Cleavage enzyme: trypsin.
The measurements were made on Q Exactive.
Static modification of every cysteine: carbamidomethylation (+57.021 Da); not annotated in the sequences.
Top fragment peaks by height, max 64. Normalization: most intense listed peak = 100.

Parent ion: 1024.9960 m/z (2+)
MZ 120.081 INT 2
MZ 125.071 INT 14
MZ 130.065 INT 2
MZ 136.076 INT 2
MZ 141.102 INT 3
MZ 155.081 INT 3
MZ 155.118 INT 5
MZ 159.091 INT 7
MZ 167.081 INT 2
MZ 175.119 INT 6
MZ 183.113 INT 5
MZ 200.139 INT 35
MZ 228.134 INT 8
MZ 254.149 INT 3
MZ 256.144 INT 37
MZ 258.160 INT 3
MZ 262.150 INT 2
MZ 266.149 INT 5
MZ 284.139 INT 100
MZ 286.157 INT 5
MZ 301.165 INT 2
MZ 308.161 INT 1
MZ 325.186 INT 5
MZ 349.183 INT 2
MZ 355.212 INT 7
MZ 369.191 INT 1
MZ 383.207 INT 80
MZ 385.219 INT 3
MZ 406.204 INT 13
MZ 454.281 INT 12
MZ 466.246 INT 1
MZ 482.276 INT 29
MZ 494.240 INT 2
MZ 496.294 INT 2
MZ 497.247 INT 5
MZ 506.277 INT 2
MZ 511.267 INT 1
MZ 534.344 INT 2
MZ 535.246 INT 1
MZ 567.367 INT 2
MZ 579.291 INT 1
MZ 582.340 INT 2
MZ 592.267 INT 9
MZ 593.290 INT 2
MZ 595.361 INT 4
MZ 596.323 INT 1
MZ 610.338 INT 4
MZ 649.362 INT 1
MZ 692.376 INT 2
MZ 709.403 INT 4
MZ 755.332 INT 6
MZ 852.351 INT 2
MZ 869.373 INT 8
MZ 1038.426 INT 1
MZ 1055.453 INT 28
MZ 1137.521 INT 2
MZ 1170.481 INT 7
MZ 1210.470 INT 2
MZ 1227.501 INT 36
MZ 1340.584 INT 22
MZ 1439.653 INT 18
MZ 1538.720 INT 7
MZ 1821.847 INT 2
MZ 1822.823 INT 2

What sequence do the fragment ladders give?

The 2+ precursor ion, m/z 1024.9960, has neutral mass 2047.977 Da.

y ladder, starting at 19.018 for water plus a proton, read from the C-terminus:
y1 175.119: +156.101 = R
y2 262.150: +87.031 = S
y3 349.183: +87.033 = S
y4 406.204: +57.021 = G
y5 535.246: +129.042 = E
y6 592.267: +57.021 = G
y7 755.332: +163.065 = Y
y8 869.373: +114.041 = N
y9 1055.453: +186.080 = W
y10 1170.481: +115.028 = D
y11 1227.501: +57.020 = G
y12 1340.584: +113.083 = L/I
y13 1439.653: +99.069 = V
y14 1538.720: +99.067 = V
y16 1821.847: +283.127 = tentatively P + W, order unknown
From the last y ion up to MH+: 227.14 = tentatively A + R, or L/I + N, or Q + V, order unknown

b series, N-terminal end first, starting from the mass of a proton (1.007):
b2 228.134: +227.127 = tentatively A + R, or L/I + N, or Q + V, order unknown
b3 325.186: +97.052 = P
b4 511.267: +186.081 = W
b5 610.338: +99.071 = V
b6 709.403: +99.065 = V

The steps fix <227.127>PWVVLGDWNYGEGSSR, where a mass stands for residues that they leave open. L = Leu or Ile.

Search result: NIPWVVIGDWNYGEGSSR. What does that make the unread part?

NI accounts for the 227.127 gap (calc. 227.127).
Peptide mass: 2047.975 Da (calculated).

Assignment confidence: 0.99
Explained peaks:
| m/z | ion |
|---|---|
| 284.14 | PW internal |
| 383.21 | PWV internal |
| 256.14 | PW-CO internal |
| 1227.50 | y11 |
| 200.14 | a2 |
| 482.28 | PWVV internal |
| 1055.45 | y9 |
| 1340.58 | y12 |
| 1439.65 | y13 |
| 406.20 | y4 |
| 592.27 | y6 |
| 228.13 | b2 |
| 869.37 | y8 |
| 1170.48 | y10 |
| 1538.72 | y14 |
| 159.09 | immonium W |
| 755.33 | y7 |
| 175.12 | y1 |
| 325.19 | b3 |
| 286.16 | WV internal |
| 595.36 | PWVVI internal |
| 610.34 | b5 |
| 709.40 | b6 |
| 258.16 | WV-CO internal |
| 1210.47 | y11-NH3 |
| 582.34 | a5 |
| 852.35 | y8-NH3 |
| 136.08 | immonium Y |
| 262.15 | y2 |
| 496.29 | IPWV internal |
| 1821.85 | y16 |
| 692.38 | b6-NH3 |
| 349.18 | y3 |
| 494.24 | b4-NH3 |
| 535.25 | y5 |
| 308.16 | b3-NH3 |
| 1038.43 | y9-NH3 |
| 511.27 | b4 |